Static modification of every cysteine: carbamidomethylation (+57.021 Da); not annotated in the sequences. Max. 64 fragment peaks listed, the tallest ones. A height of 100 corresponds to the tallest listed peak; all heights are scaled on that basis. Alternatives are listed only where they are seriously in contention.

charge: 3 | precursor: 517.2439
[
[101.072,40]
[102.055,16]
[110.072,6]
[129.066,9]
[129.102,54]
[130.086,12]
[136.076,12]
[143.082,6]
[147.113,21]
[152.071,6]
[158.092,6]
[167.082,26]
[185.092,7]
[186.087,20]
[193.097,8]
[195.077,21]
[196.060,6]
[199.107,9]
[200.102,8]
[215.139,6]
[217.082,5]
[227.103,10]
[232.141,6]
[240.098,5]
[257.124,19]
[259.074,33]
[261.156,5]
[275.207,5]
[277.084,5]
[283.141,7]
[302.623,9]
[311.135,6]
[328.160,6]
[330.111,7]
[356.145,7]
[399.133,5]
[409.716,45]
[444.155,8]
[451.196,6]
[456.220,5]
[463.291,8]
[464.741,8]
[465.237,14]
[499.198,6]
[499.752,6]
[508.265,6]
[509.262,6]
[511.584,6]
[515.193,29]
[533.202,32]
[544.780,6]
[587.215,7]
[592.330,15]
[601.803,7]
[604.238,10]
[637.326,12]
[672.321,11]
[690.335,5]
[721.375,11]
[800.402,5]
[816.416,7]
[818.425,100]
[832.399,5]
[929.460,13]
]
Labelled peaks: 147.113 is y1, 275.207 is y2, 463.291 is y4, 592.330 is y5, 721.375 is y6, 818.425 is y7, 409.716 is y7^2, 509.262 is y9^2, 544.780 is y10^2, 601.803 is y11^2, 637.326 is y12^2, 277.084 is b2, 533.202 is b5, 604.238 is b6, 129.102 is y1-18, 130.086 is y1-17, 929.460 is y8-17, 464.741 is y8-18^2, 465.237 is y8-17^2, 259.074 is b2-18, 330.111 is b3-18, 444.155 is b4-18, 515.193 is b5-18, 587.215 is b6-17, 102.055 is a1, 143.082 is internal AA, 158.092 is internal AN-28, 186.087 is internal AN, 199.107 is internal PE-28, 200.102 is internal AQ, 217.082 is internal ES, 227.103 is internal PE, 257.124 is internal ANA, 328.160 is internal ANAA, 356.145 is internal PEE, 672.321 is internal PEESTK, 101.072 is imm Q
First choice: EM[Oxidation]ANAAQPEESTKK
Match probability: 0.99
Not ruled out: n/a
Formula: C62H104N18O26S
Calculated mass: 1548.7090 Da
Taxon: Homo sapiens

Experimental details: Derived from Homo sapiens. Sample details: strain: HEK293T; medium: DMEM with 10% fetal calf serum and 2 mM glutamine; method: Q Exactive, HCD, label-free. Protease: trypsin. Note that fragmentation was by HCD.